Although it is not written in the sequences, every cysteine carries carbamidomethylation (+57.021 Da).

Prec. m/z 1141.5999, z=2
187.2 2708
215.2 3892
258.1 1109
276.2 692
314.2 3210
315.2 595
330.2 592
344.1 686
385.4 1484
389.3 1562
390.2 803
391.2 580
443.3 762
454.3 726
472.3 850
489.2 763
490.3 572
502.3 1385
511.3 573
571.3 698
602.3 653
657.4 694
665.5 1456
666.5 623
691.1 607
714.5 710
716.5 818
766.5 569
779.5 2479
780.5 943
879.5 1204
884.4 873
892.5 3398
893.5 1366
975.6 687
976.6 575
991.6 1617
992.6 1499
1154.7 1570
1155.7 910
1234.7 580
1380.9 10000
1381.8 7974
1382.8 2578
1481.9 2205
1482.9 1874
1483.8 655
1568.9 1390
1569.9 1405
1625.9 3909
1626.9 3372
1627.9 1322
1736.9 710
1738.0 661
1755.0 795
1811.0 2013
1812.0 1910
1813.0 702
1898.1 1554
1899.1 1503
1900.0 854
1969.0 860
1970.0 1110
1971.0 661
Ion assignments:
a2	187.2
b2	215.2
y2-H2O	258.1
y2	276.2
b3	314.2
b4	385.4
y3	389.3
b5-H2O	454.3
b5	472.3
y4	502.3
b6-H2O	511.3
b7	657.4
y5	665.5
y5 M+1	666.5
y11^2	691.1
b8	714.5
y6	779.5
y6 M+1	780.5
b10-H2O	884.4
y7	892.5
y7 M+1	893.5
y8	991.6
y9	1154.7
y9 M+1	1155.7
y11	1380.9
y11 M+1	1381.8
y12	1481.9
y12 M+1	1482.9
y13	1568.9
y13 M+1	1569.9
y14	1625.9
y14 M+1	1626.9
y15-NH3	1736.9
y15-NH3 M+1	1738.0
y16	1811.0
y16 M+1	1812.0
y17	1898.1
y17 M+1	1899.1
y18	1969.0
y18 M+1	1970.0
Putative peptide: TIVASGQGSTPEYVLNYLLEK
Probability correct: 0.99
Molecular formula: C103H164N24O34 | Precursor error: +0.5 ppm | Explained intensity: 79% | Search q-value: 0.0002 | Order not shown by the fragments: T1-I2, G6-Q7, P11-E12, E20-K21

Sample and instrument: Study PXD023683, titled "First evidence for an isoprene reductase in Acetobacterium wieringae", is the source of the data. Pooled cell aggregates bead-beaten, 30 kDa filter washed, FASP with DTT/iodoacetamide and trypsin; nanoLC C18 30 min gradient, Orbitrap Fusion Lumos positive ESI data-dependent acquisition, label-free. Recorded for this sample: organism: enrichment culture (Acetobacterium wieringae and Comamonas sp.); material: cells; medium: H2/bicarbonate minimal medium; treatment: isoprene; time: 10 days. Digested with trypsin. The measurements used Orbitrap Fusion Lumos as the mass spectrometer and HCD for fragmentation. Low-resolution MS/MS; allow 0.5 m/z on fragment masses.